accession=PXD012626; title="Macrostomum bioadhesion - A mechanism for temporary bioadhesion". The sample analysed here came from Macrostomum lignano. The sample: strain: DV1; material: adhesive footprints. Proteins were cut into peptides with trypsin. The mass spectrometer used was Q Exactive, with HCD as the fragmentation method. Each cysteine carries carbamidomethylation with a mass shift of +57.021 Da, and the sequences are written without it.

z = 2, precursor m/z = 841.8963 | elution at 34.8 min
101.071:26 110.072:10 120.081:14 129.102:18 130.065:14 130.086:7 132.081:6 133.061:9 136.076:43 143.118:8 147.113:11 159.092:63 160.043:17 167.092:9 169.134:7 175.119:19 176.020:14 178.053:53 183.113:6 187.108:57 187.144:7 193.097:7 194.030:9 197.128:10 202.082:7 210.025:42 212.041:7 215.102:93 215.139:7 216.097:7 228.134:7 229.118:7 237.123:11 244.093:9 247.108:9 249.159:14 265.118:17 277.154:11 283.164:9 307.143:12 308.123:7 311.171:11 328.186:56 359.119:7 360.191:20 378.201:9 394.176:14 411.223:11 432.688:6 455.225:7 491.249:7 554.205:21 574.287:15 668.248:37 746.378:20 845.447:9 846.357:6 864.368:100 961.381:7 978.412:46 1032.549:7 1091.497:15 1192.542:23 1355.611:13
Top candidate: DVIYTLNPVNCSCK (confident)
Modifications: only the fixed ones
Chemical formula: C71H115N19O24S2
Calculated monoisotopic mass: 1681.7804 Da
Mass error: -1.4 ppm
Explained intensity: 63%
Bonds covered: 11 of 13
Neutral mass: 1681.778 Da
Matched peaks: 129.102 [y1-H2O], 130.086 [y1-NH3], 136.076 [Imm-Y], 147.113 [y1], 169.134 [internal PV-CO], 187.108 [a2], 187.144 [internal TL-CO], 197.128 [internal PV], 215.102 [b2], 215.139 [internal TL], 228.134 [internal LN], 237.123 [internal YT-CO], 247.108 [internal YT-H2O], 249.159 [internal IY-CO], 265.118 [internal YT], 277.154 [internal IY], 307.143 [y2], 311.171 [internal NPV], 328.186 [b3], 360.191 [internal IYT-H2O], 378.201 [internal IYT], 394.176 [y3], 432.688 [y7 2+], 491.249 [b4], 554.205 [y4], 574.287 [b5-H2O], 668.248 [y5], 846.357 [y7-H2O], 864.368 [y7], 961.381 [y8-NH3], 978.412 [y8], 1091.497 [y9], 1192.542 [y10], 1355.611 [y11]